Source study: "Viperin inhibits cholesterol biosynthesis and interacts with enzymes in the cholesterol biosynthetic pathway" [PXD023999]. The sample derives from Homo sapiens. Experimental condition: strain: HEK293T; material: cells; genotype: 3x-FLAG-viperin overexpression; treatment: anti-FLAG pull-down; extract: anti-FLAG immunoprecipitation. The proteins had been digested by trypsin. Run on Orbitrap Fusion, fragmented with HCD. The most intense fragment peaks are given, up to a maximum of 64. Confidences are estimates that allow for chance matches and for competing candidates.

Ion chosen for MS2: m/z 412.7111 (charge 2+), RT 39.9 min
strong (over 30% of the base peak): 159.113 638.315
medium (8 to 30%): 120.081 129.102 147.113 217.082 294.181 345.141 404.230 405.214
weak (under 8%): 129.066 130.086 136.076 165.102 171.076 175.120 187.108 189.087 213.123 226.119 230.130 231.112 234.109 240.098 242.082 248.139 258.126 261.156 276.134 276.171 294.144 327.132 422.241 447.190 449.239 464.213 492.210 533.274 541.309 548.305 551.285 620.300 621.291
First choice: SVSEQFK
Estimated confidence: 99%
Other contenders: none
PTMs: none
Chemical formula: C36H57N9O13
Theoretical neutral mass: 823.4076 Da
Share of listed intensity explained: 90%
Backbone bonds with an ion: 5 of 6
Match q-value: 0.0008
Source protein: ATPase GET3 (GET3, O43681)
Neutral mass: 823.408 Da
Fragment annotation:
a2 159.113
y5 638.315
y2 294.181
SEQ internal 345.141
y3-17 405.214
immonium F 120.081
y1-18 129.102
SE internal 217.082
y3-18 404.230
y1 147.113
b2 187.108
SE-28 internal 189.087
y3 422.241
y1-17 130.086
y4 551.285
QF-28 internal 248.139
QF internal 276.134
SEQF internal 492.210
y2-18 276.171
SEQ-18 internal 327.132
y5-17 621.291
y4-18 533.274
y5-18 620.300